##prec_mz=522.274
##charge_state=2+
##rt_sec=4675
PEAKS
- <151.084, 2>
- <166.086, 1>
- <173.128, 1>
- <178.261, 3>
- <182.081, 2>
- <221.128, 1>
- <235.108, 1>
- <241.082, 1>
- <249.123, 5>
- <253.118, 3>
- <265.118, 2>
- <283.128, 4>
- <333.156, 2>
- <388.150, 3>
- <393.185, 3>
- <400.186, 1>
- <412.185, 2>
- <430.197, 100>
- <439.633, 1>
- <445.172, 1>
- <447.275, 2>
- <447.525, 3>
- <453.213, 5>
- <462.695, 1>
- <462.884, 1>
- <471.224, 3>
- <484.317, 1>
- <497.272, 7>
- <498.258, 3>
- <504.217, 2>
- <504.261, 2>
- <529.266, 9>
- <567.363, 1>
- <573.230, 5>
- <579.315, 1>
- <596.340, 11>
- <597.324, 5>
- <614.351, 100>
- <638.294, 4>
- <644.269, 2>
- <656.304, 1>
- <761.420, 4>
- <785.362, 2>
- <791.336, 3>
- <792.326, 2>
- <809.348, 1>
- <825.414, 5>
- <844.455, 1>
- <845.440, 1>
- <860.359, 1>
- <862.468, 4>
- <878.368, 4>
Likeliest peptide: SISNLVFTY
Confidence in the match: 99%
Modifications: none; Calculated mass: 1042.5335 Da; Share of listed intensity explained: 79%; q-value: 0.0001; From protein: Transcription factor SOX-4 (SOX4, Q06945); Residues: 466-474; Protein's organism: Homo sapiens; Observed mass: 1042.533 Da
Marked peaks:
173.128 a2
182.081 y1
221.128 int(FT-CO)
249.123 int(FT)
265.118 y2-H2O
283.128 y2
412.185 y3-H2O
430.197 y3
497.272 b5-H2O
498.258 b5-NH3
529.266 y4
596.340 b6-H2O
597.324 b6-NH3
614.351 b6
761.420 b7
825.414 y7-H2O
844.455 b8-H2O
845.440 b8-NH3
862.468 b8

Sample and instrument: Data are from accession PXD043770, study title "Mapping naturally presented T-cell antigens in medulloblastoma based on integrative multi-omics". This one is from Homo sapiens. The sample: material: brain tumor tissue; clinical group: medulloblastoma; extract: HLA class I immunoprecipitation (W6/32). Data were acquired on peptides that had not been treated with a protease. MS instrument: Orbitrap Fusion Lumos | fragmentation: CID.